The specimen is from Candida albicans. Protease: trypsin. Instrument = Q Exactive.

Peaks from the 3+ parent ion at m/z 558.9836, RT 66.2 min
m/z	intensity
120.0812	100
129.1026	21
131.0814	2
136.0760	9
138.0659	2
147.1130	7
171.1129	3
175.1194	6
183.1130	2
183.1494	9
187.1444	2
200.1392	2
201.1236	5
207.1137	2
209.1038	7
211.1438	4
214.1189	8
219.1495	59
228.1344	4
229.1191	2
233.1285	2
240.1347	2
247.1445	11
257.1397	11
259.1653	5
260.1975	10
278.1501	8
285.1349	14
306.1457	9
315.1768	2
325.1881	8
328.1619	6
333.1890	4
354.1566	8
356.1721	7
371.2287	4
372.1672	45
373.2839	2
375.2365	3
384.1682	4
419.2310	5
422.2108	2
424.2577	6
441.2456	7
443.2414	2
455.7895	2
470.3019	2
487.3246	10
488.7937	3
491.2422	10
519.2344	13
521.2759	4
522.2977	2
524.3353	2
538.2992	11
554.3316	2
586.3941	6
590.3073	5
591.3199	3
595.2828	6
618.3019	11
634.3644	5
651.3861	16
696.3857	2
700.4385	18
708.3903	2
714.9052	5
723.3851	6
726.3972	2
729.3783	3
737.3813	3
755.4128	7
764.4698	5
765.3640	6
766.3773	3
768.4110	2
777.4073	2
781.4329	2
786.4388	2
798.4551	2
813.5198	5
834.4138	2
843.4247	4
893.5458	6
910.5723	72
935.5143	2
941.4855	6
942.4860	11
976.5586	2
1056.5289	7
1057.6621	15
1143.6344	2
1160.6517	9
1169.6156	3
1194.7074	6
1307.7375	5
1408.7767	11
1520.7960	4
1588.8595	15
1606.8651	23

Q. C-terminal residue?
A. K, lysine.

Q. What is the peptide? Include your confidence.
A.
#1 FVYAHFPINVNIIK (secure, 99%)

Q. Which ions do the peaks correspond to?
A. 120.0812: immonium F | 129.1026: y1-H2O | 136.0760: immonium Y | 147.1130: y1 | 183.1494: internal-PI-CO | 187.1444: y3++ | 200.1392: internal-IN-CO | 209.1038: internal-AH | 211.1438: internal-PI | 214.1189: internal-NV | 219.1495: a2 | 228.1344: internal-IN | 247.1445: b2 | 257.1397: internal-HF-CO | 260.1975: y2 | 285.1349: internal-HF | 325.1881: internal-PIN | 328.1619: internal-NVN | 356.1721: internal-AHF | 372.1672: internal-YAH | 373.2839: y3 | 424.2577: internal-PINV | 441.2456: internal-INVN | 455.7895: y8++ | 470.3019: y4-NH3 | 487.3246: y4 | 519.2344: internal-YAHF | 538.2992: internal-PINVN | 586.3941: y5 | 590.3073: a5 | 618.3019: b5 | 651.3861: internal-PINVNI | 700.4385: y6 | 714.9052: y12++ | 813.5198: y7 | 893.5458: y8-NH3 | 910.5723: y8 | 1194.7074: y10

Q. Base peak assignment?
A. Peak m/z 120.0812 -> immonium F: the immonium ion of phenylalanine.

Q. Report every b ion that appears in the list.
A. b2 and b5.

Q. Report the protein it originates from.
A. Large ribosomal subunit protein uL6 (RPL9B, Q5AEN2), residues 92 to 105.